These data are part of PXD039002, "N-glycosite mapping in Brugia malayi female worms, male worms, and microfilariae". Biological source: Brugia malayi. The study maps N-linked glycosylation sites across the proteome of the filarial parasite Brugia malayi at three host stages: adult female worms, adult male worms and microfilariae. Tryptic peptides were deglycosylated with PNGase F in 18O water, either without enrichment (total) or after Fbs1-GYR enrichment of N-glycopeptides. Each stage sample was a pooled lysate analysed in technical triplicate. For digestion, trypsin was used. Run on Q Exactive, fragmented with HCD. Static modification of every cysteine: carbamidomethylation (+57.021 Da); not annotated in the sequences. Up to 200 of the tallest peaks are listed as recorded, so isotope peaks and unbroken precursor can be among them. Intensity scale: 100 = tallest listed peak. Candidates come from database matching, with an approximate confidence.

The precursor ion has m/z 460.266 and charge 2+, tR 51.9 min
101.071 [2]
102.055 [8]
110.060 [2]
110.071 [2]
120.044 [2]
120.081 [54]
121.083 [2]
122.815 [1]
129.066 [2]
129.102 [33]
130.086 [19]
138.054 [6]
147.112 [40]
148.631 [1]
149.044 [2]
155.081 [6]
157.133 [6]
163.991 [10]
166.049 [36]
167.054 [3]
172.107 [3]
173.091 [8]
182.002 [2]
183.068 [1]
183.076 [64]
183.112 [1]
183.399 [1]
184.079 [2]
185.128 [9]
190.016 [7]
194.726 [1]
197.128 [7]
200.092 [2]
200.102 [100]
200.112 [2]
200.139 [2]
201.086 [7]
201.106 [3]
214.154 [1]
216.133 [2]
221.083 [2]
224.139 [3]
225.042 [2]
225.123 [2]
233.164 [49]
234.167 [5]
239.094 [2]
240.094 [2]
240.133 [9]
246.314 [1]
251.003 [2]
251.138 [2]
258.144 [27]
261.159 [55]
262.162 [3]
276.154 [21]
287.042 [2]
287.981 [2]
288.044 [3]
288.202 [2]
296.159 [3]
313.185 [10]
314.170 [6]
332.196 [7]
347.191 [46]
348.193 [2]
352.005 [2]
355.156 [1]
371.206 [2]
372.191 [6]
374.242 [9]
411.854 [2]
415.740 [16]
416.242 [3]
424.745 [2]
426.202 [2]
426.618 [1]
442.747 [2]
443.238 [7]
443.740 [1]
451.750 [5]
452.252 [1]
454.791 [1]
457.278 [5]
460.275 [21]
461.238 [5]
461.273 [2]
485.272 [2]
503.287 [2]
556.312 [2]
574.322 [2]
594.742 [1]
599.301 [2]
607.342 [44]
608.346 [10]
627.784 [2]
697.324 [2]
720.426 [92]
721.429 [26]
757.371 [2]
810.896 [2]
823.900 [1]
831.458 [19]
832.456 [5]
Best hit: AQLFIAEK (99%)
Elemental formula: C43H70N10O12 | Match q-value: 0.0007 | Protein match: Phosphoenolpyruvate carboxykinase [GTP] (bma-pck-1, A0A0J9XT10) | Position in protein: 94-101 | Species: Brugia malayi | Precursor neutral mass: 918.517 Da | Residues whose order the peaks leave open: F4-I5
Ion assignments:
- 200.102: b2
- 720.426: y6
- 183.076: b2-NH3
- 261.159: int(LF)
- 120.081: immonium F
- 233.164: int(LF-CO)
- 347.191: y3
- 607.342: y5
- 147.112: y1
- 129.102: y1-H2O
- 258.144: y2-H2O
- 721.429: y6 isotope
- 276.154: y2
- 831.458: y7-NH3
- 130.086: y1-NH3
- 415.740: y7-H2O++
- 313.185: b3
- 608.346: y5 isotope
- 374.242: int(LFI)
- 185.128: int(IA)
- 102.055: immonium E
- 173.091: int(AE-CO)
- 332.196: int(FIA)
- 201.086: int(AE)
- 314.170: int(IAE)
- 157.133: int(IA-CO)
- 234.167: int(LF-CO) isotope
- 451.750: precursor-NH3++
- 832.456: y7-NH3 isotope
- 461.238: int(FIAE)
- 172.107: a2
- 416.242: y7-H2O++ isotope
- 262.162: int(LF) isotope
- 296.159: b3-NH3
- 348.193: y3 isotope
- 424.745: y7++
- 121.083: immonium F isotope
- 556.312: b5-NH3
- 184.079: b2-NH3 isotope
- 101.071: immonium Q
- 452.252: precursor-NH3++ isotope